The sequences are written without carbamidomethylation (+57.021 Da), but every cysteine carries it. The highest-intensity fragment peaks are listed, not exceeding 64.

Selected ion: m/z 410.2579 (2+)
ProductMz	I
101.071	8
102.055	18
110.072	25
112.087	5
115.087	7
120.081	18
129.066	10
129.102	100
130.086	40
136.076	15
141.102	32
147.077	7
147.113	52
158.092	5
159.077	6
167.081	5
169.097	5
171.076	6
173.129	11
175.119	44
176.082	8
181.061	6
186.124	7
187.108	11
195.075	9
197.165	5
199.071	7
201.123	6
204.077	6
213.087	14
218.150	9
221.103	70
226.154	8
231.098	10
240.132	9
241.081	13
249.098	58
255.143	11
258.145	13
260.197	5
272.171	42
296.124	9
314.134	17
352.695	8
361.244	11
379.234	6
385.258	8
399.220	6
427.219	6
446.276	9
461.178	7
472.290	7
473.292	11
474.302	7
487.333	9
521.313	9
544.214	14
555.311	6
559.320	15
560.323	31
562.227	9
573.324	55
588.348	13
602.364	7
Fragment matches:
147.11	y1
260.20	y2
521.31	y4
446.28	b4
560.32	b5
129.10	y1-H2O
130.09	y1-NH3
120.08	imm F
Top candidate: KAVFNIK
ID confidence: very weak
Competing matches: KGIK[+27.9949]FAK [very weak]
The evidence is split between these peptides.
Precursor neutral mass: 818.501 Da

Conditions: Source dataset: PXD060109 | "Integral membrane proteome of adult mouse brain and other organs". Sample species: Mus musculus. Experimental condition: genotype: wild type; material: skeletal muscle; extract: integral membrane fraction (carbonate-extracted); time: adult. Proteolytic enzyme: trypsin.